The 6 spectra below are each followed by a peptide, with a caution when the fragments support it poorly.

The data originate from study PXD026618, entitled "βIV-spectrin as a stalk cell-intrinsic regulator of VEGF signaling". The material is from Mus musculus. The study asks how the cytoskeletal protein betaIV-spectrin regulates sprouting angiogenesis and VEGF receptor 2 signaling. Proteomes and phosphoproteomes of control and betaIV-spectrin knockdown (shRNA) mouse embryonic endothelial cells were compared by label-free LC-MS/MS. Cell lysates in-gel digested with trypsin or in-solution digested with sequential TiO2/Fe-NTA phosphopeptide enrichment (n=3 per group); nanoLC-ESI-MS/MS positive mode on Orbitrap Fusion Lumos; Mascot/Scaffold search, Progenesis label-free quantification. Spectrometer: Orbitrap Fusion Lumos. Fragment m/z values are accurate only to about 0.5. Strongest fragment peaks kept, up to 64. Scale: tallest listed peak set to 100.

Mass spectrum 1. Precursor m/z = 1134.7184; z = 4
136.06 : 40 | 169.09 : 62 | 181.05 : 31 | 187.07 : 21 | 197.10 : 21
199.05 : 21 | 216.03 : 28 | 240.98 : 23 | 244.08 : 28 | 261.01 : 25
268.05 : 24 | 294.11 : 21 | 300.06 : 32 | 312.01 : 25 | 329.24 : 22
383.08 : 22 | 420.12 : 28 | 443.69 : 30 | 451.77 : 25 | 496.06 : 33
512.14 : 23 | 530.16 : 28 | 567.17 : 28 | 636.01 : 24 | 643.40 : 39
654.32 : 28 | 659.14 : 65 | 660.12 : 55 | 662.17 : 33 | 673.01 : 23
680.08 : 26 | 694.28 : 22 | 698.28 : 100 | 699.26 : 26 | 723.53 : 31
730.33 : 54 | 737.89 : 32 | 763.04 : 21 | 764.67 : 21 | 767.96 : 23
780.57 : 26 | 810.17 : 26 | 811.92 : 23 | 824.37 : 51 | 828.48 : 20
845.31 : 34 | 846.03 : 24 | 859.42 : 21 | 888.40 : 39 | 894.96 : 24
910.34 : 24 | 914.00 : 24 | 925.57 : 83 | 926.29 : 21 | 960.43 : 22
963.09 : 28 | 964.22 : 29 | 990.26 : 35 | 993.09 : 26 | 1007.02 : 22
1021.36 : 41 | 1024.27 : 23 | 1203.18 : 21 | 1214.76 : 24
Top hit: no peptide assigned

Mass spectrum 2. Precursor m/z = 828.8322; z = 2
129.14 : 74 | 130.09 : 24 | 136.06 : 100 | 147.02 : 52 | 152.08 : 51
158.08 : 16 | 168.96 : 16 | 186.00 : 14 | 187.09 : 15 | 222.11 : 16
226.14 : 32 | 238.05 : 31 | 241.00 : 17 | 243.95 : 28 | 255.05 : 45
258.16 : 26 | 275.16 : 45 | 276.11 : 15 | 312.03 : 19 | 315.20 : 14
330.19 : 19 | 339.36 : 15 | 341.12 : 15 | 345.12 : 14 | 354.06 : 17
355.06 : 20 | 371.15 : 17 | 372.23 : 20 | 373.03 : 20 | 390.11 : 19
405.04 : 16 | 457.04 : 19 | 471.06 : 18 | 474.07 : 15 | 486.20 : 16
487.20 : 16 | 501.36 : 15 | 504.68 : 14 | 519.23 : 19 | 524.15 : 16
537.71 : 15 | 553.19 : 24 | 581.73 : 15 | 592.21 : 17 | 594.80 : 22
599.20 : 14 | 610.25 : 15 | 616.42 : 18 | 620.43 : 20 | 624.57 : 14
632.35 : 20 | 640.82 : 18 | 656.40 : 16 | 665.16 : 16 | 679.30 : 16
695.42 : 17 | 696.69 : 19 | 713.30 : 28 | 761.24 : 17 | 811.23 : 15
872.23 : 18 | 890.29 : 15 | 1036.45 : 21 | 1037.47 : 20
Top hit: NAS[Phospho]TS[Phospho]FQELEDKK, 0.65; or NAS[Phospho]T[Phospho]SFQELEDKK, 0.15; or NAST[Phospho]S[Phospho]FQELEDKK, 0.15
Same sequence; the site is what is uncertain.
Peak annotations under the best match:
129.14 : 74 y1-H2O+ or y2-H2O++ | 130.09 : 24 unknown | 136.06 : 100 unknown | 147.02 : 52 y1+ | 152.08 : 51 unknown
158.08 : 16 a2+ | 168.96 : 16 b2-NH3+ | 186.00 : 14 b2+ | 187.09 : 15 unknown | 222.11 : 16 unknown
226.14 : 32 unknown | 238.05 : 31 unknown | 241.00 : 17 unknown | 243.95 : 28 unknown | 255.05 : 45 b3-H3PO4+
258.16 : 26 y2-NH3+ | 275.16 : 45 y2+ | 276.11 : 15 unknown | 312.03 : 19 unknown | 315.20 : 14 unknown
330.19 : 19 unknown | 339.36 : 15 unknown | 341.12 : 15 unknown | 345.12 : 14 unknown | 354.06 : 17 unknown
355.06 : 20 unknown | 371.15 : 17 unknown | 372.23 : 20 unknown | 373.03 : 20 unknown | 390.11 : 19 y3+
405.04 : 16 unknown | 457.04 : 19 unknown | 471.06 : 18 unknown | 474.07 : 15 unknown | 486.20 : 16 unknown
487.20 : 16 unknown | 501.36 : 15 unknown | 504.68 : 14 unknown | 519.23 : 19 y4+ | 524.15 : 16 unknown
537.71 : 15 unknown | 553.19 : 24 unknown | 581.73 : 15 unknown | 592.21 : 17 unknown | 594.80 : 22 unknown
599.20 : 14 unknown | 610.25 : 15 unknown | 616.42 : 18 unknown | 620.43 : 20 unknown | 624.57 : 14 unknown
632.35 : 20 y5+ | 640.82 : 18 unknown | 656.40 : 16 unknown | 665.16 : 16 unknown | 679.30 : 16 unknown
695.42 : 17 unknown | 696.69 : 19 unknown | 713.30 : 28 unknown | 761.24 : 17 y6+ | 811.23 : 15 unknown
872.23 : 18 unknown | 890.29 : 15 unknown | 1036.45 : 21 y8+ | 1037.47 : 20 unknown

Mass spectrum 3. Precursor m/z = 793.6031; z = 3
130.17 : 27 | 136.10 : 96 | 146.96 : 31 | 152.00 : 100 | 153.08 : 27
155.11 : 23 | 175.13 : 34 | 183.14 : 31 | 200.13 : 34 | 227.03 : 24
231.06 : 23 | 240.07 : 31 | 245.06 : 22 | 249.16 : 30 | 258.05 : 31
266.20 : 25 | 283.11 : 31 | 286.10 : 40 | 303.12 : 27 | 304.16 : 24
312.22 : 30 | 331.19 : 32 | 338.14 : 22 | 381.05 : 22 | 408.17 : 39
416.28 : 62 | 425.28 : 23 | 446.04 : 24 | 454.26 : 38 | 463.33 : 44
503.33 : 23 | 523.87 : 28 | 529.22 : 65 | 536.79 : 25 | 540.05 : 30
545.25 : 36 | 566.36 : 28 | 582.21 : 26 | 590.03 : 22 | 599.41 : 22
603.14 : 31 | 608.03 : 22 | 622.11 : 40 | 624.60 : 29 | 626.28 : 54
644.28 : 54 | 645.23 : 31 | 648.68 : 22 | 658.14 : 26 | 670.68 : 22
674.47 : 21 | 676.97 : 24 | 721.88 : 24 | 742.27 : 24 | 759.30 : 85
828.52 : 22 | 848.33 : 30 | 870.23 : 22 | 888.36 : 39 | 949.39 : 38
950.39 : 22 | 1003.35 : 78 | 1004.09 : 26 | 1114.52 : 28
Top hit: RTS[Phospho]S[Phospho]DDES[Phospho]EEDEDDLLQR, 0.35; or RT[Phospho]S[Phospho]S[Phospho]DDESEEDEDDLLQR, 0.30; or RT[Phospho]SS[Phospho]DDES[Phospho]EEDEDDLLQR, 0.20; or RT[Phospho]S[Phospho]SDDES[Phospho]EEDEDDLLQR, 0.10
Same sequence; the site is what is uncertain.
Peak annotations under the best match:
130.17 : 27 unknown | 136.10 : 96 unknown | 146.96 : 31 unknown | 152.00 : 100 y2++ | 153.08 : 27 unknown
155.11 : 23 unknown | 175.13 : 34 y1+ | 183.14 : 31 unknown | 200.13 : 34 unknown | 227.03 : 24 unknown
231.06 : 23 unknown | 240.07 : 31 b2-H2O+ | 245.06 : 22 unknown | 249.16 : 30 unknown | 258.05 : 31 b2+
266.20 : 25 unknown | 283.11 : 31 unknown | 286.10 : 40 unknown | 303.12 : 27 y2+ | 304.16 : 24 unknown
312.22 : 30 unknown | 331.19 : 32 unknown | 338.14 : 22 unknown | 381.05 : 22 unknown | 408.17 : 39 unknown
416.28 : 62 y3+ | 425.28 : 23 unknown | 446.04 : 24 unknown | 454.26 : 38 unknown | 463.33 : 44 unknown
503.33 : 23 unknown | 523.87 : 28 unknown | 529.22 : 65 y4+ | 536.79 : 25 unknown | 540.05 : 30 unknown
545.25 : 36 unknown | 566.36 : 28 unknown | 582.21 : 26 unknown | 590.03 : 22 unknown | 599.41 : 22 unknown
603.14 : 31 unknown | 608.03 : 22 unknown | 622.11 : 40 unknown | 624.60 : 29 b9++ | 626.28 : 54 unknown
644.28 : 54 y5+ | 645.23 : 31 unknown | 648.68 : 22 unknown | 658.14 : 26 unknown | 670.68 : 22 unknown
674.47 : 21 unknown | 676.97 : 24 unknown | 721.88 : 24 unknown | 742.27 : 24 y6-NH3+ | 759.30 : 85 y6+
828.52 : 22 unknown | 848.33 : 30 unknown | 870.23 : 22 unknown | 888.36 : 39 y7+ | 949.39 : 38 unknown
950.39 : 22 unknown | 1003.35 : 78 y8+ | 1004.09 : 26 unknown | 1114.52 : 28 unknown

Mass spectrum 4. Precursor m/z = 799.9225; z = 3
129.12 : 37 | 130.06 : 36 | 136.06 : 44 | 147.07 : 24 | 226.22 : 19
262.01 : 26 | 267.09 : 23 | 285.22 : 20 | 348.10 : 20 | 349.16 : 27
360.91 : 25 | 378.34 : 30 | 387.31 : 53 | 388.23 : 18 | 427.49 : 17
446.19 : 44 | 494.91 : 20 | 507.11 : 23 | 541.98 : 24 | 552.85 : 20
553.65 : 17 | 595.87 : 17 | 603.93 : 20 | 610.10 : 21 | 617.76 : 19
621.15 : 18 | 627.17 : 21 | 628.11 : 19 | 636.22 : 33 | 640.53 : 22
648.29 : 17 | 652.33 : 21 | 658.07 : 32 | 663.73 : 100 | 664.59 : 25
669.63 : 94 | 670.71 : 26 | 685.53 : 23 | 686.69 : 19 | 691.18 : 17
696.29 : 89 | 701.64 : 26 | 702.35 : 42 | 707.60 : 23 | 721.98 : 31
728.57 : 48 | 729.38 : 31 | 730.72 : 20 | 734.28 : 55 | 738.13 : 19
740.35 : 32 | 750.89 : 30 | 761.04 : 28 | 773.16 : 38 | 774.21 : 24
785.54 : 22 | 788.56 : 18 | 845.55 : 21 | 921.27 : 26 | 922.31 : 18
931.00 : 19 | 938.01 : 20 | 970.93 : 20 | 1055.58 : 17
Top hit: not identified

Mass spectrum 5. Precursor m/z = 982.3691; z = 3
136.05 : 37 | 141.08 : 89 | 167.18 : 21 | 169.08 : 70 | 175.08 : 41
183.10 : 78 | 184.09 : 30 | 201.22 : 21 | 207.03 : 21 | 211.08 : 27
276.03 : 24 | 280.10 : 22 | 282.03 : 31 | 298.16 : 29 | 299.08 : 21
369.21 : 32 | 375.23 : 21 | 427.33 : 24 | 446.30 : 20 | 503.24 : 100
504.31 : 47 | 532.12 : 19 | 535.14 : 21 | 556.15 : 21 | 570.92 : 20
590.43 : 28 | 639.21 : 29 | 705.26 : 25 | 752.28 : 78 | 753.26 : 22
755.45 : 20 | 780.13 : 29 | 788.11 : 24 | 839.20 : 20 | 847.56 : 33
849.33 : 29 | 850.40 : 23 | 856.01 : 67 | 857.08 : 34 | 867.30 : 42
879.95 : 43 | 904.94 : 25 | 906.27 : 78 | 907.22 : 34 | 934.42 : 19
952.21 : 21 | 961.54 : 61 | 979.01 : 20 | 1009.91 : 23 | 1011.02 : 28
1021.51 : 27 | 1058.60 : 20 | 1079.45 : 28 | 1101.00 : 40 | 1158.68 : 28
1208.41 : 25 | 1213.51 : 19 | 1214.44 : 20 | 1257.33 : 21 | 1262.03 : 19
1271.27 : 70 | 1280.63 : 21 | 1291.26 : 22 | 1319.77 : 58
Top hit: APLSFTNPLHS[Phospho]DDS[Phospho]DS[Phospho]DGGSSDGAVTR, 0.35; or APLSFT[Phospho]NPLHS[Phospho]DDS[Phospho]DSDGGSSDGAVTR, 0.15; or APLSFT[Phospho]NPLHS[Phospho]DDSDS[Phospho]DGGSSDGAVTR, 0.15; or APLSFT[Phospho]NPLHSDDS[Phospho]DS[Phospho]DGGSSDGAVTR, 0.10; or something unlisted, 0.25
Same sequence; the site is what is uncertain.
Peak annotations under the best match:
136.05 : 37 unknown | 141.08 : 89 a2+ | 167.18 : 21 unknown | 169.08 : 70 b2+ | 175.08 : 41 y1+
183.10 : 78 unknown | 184.09 : 30 unknown | 201.22 : 21 unknown | 207.03 : 21 unknown | 211.08 : 27 unknown
276.03 : 24 y2+ | 280.10 : 22 unknown | 282.03 : 31 b3+ | 298.16 : 29 unknown | 299.08 : 21 unknown
369.21 : 32 b4+ | 375.23 : 21 y3+ | 427.33 : 24 unknown | 446.30 : 20 y4+ | 503.24 : 100 y5+
504.31 : 47 unknown | 532.12 : 19 unknown | 535.14 : 21 unknown | 556.15 : 21 unknown | 570.92 : 20 unknown
590.43 : 28 unknown | 639.21 : 29 unknown | 705.26 : 25 y7+ | 752.28 : 78 unknown | 753.26 : 22 unknown
755.45 : 20 unknown | 780.13 : 29 unknown | 788.11 : 24 unknown | 839.20 : 20 unknown | 847.56 : 33 unknown
849.33 : 29 y9+ | 850.40 : 23 unknown | 856.01 : 67 unknown | 857.08 : 34 unknown | 867.30 : 42 unknown
879.95 : 43 unknown | 904.94 : 25 unknown | 906.27 : 78 y10+ | 907.22 : 34 y10+ isotope | 934.42 : 19 y17++
952.21 : 21 unknown | 961.54 : 61 unknown | 979.01 : 20 unknown | 1009.91 : 23 unknown | 1011.02 : 28 unknown
1021.51 : 27 y11+ | 1058.60 : 20 unknown | 1079.45 : 28 unknown | 1101.00 : 40 unknown | 1158.68 : 28 unknown
1208.41 : 25 unknown | 1213.51 : 19 unknown | 1214.44 : 20 unknown | 1257.33 : 21 unknown | 1262.03 : 19 unknown
1271.27 : 70 unknown | 1280.63 : 21 unknown | 1291.26 : 22 unknown | 1319.77 : 58 unknown

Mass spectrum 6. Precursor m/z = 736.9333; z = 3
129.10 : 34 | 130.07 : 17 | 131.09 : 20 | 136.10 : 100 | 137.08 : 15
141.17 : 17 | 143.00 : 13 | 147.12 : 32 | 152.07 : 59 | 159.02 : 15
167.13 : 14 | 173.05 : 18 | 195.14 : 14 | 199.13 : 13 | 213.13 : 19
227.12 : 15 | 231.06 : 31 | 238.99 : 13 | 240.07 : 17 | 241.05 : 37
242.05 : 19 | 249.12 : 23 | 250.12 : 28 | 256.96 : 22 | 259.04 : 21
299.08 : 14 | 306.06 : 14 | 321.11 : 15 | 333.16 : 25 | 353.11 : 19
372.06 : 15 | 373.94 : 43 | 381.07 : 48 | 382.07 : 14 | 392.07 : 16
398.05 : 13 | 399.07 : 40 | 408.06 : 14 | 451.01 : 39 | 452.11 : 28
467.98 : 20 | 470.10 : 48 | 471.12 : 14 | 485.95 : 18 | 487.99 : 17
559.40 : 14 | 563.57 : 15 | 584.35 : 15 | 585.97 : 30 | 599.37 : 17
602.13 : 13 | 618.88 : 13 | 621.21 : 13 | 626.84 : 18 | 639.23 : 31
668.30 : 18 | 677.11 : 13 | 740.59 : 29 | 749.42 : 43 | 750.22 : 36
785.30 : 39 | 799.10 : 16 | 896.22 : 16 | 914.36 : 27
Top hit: not identified